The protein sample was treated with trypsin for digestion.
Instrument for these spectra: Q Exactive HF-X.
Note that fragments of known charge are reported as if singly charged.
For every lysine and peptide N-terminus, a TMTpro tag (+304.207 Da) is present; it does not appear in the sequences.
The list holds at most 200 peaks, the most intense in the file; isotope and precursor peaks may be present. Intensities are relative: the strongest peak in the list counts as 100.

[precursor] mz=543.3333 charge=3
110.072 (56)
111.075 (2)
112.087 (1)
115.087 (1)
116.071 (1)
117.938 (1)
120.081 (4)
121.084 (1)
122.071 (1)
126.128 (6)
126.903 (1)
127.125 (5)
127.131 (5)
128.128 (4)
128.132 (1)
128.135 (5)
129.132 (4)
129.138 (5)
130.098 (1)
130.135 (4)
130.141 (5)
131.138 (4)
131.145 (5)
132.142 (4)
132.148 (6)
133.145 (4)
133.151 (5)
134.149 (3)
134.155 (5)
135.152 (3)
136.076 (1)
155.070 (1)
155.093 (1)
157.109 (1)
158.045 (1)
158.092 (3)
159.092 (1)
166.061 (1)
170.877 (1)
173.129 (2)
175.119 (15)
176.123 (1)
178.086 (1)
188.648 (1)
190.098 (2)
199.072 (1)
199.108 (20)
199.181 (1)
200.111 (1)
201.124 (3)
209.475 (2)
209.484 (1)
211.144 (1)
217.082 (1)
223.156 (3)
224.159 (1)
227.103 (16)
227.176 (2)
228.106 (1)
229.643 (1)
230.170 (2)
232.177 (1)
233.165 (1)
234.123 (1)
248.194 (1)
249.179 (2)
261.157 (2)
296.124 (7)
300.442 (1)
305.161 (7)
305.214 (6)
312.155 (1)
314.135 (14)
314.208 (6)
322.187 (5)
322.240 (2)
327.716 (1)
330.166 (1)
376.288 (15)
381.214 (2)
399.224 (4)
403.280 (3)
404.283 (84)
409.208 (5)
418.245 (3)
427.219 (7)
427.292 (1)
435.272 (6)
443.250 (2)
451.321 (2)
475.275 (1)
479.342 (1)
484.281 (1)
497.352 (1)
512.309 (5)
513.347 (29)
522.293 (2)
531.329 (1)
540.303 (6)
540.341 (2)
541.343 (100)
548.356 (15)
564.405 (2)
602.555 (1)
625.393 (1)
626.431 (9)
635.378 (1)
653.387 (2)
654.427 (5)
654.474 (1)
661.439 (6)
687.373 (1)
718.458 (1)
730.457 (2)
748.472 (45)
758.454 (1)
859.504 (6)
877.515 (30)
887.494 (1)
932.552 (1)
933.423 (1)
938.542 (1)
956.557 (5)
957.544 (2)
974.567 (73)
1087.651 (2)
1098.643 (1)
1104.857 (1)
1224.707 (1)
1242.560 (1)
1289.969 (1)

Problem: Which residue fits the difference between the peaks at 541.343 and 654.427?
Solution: They sit 113.084 apart, and that matches leucine or isoleucine (L/I) (residue mass 113.084).

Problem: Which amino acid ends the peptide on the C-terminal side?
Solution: R, that is, arginine.

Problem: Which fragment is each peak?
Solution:
ion	m/z
y(1)	175.119
y(2)	322.187
y(3)	435.272
y(4)	548.356
y(5)	661.439
y(6)	748.472
y(7)	877.515
y(8)	974.567
y(9)	1087.651
y(10)	1224.707
b(1)	404.283
b(2)	541.343
b(3)	654.427
b(3)^2	327.716
b(6)^2	484.281
y(1)-H2O	157.109
y(1)-NH3	158.092
y(2)-NH3	305.161
y(3)-NH3	418.245
y(4)-NH3	531.329
y(6)-H2O	730.457
y(7)-H2O	859.504
y(8)-H2O	956.557
y(8)-NH3	957.544
b(6)-H2O^2	475.275
a(1)	376.288
a(2)	513.347
a(3)	626.431
int SI-CO	173.129
int ES-H2O	199.072
int PE-CO	199.108
int IL-CO	199.181
int SI	201.124
int IP	211.144
int ES	217.082
int PE	227.103
int IL	227.176
int PES-H2O	296.124
int ESI-H2O	312.155
int PES	314.135
int SIL	314.208
int ESI	330.166
int IPES	427.219
int SILI	427.292
int ESIL	443.250
int PESIL	540.303
int PESILI	653.387
H immonium	110.072
R-NH3 immonium	112.087
F immonium	120.081
cleaved tag	305.214
reporter	126.128
reporter	127.125
reporter	127.131
reporter	128.128
reporter	128.132
reporter	128.135
reporter	129.132
reporter	129.138
reporter	130.135
reporter	130.141
reporter	131.138
reporter	131.145
reporter	132.142
reporter	132.148
reporter	133.145
reporter	133.151
reporter	134.149
reporter	134.155
reporter	135.152
H immonium 13C	111.075
F immonium 13C	121.084
y(1) 13C	176.123
int PE-CO 13C	200.111
int PE 13C	228.106

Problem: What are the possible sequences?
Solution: VHIPESILIFR 99%